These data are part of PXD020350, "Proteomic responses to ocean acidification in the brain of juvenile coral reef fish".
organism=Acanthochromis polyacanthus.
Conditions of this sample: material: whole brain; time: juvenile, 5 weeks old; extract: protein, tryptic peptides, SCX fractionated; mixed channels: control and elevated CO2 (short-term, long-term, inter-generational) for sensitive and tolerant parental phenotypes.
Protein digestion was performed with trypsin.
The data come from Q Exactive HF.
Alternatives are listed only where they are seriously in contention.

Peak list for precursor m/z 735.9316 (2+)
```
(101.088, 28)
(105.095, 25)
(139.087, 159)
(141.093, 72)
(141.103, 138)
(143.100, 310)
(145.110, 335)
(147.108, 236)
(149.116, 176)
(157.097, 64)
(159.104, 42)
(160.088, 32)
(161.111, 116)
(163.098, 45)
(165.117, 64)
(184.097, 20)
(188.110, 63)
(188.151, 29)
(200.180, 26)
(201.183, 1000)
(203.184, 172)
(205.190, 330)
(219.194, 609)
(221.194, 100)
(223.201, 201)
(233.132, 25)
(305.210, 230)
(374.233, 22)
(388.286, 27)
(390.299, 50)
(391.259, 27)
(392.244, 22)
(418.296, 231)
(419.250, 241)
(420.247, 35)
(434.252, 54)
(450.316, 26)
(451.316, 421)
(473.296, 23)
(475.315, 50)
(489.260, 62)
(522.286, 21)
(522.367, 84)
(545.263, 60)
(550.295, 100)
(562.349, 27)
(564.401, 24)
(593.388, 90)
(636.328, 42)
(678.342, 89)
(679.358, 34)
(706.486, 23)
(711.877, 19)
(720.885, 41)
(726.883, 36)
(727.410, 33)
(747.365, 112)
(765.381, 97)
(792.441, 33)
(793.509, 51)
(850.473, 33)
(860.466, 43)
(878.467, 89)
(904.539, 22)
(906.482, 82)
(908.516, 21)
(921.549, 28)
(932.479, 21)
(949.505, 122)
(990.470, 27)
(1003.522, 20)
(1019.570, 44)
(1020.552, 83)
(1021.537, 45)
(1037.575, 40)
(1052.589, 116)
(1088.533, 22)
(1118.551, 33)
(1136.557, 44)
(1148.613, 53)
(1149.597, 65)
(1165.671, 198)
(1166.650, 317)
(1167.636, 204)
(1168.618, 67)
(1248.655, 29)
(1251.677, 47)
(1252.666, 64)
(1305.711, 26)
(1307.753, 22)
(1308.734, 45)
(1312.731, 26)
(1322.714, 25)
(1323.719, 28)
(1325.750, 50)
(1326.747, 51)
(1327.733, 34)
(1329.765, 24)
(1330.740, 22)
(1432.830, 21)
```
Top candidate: [iTRAQ8plex]-NMQSLAAK[iTRAQ8plex] - almost certain
Mods: an iTRAQ 8-plex tag on the N-terminus and an iTRAQ 8-plex tag on K8; Elemental formula: C49[13C]14H111N17[15N]2O18S; Theoretical neutral mass: 1469.8486 Da; Error: +0.1 ppm; Backbone bonds with an ion: 7 of 7; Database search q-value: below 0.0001; Precursor neutral mass: 1469.849 Da; Order not fixed by the main ion series: none
Labelled peaks:
whole tag	305.210
a1	391.259
b1	419.250
y1	451.316
b2	550.295
y3	593.388
b3	678.342
y4	706.486
parent-NH3(2+)	727.410
b4-H2O	747.365
b4	765.381
y5	793.509
a5	850.473
b5-H2O	860.466
b5	878.467
y6-NH3	904.539
y6	921.549
b6-NH3	932.479
b6	949.505
b7-NH3	1003.522
b7	1020.552
y7	1052.589